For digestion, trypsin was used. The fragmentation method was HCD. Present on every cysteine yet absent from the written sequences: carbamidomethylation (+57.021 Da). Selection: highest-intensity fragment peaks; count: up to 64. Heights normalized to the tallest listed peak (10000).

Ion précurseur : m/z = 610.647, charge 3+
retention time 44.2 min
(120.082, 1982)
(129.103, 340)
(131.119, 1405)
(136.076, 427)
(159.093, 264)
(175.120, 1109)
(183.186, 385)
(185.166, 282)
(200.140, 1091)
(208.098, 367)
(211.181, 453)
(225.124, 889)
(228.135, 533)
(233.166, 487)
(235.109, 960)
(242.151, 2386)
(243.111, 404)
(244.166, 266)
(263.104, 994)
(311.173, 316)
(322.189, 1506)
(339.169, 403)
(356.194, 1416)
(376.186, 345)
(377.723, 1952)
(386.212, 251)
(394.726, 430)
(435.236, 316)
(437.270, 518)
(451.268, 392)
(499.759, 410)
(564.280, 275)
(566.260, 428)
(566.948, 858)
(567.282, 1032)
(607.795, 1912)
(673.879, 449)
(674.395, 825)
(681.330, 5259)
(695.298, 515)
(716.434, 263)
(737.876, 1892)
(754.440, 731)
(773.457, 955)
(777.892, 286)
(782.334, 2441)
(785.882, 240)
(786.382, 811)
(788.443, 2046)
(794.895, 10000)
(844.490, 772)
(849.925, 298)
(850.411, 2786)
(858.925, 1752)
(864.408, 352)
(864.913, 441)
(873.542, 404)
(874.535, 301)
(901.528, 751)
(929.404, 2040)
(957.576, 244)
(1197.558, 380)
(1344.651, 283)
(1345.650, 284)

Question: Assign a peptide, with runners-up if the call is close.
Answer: IQNIFSEEDFRLYR (0.99)

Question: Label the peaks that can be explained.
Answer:
120.082	F immonium
136.076	Y immonium
175.120	y(1)
200.140	internal NI-CO
225.124	b(2)-NH3
228.135	internal NI
235.109	internal FS
242.151	b(2)
243.111	internal QN
263.104	internal DF
339.169	b(3)-NH3
356.194	b(3)
377.723	y(5)^2
435.236	y(6)^2
451.268	y(3)
499.759	y(7)^2
564.280	y(8)^2
607.795	y(9)^2
681.330	y(10)^2
737.876	y(11)^2
754.440	y(5)
785.882	y(12)-H2O^2
786.382	y(12)-NH3^2
794.895	y(12)^2
849.925	y(13)-H2O^2
850.411	y(13)-NH3^2
858.925	y(13)^2
1197.558	y(9)-NH3

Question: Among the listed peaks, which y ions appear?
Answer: y1, y3, y5, y6, y7, y8, y9, y10, y11, y12 and y13.

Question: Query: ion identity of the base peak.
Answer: For m/z 794.895, the assignment is y(12)^2: the last 12 residues (NIFSEEDFRLYR), charge 2+.

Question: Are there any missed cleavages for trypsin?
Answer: 1: after R11.

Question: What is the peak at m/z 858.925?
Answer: m/z 858.925 is identified as y(13)^2, representing the last 13 residues (QNIFSEEDFRLYR), charge 2+.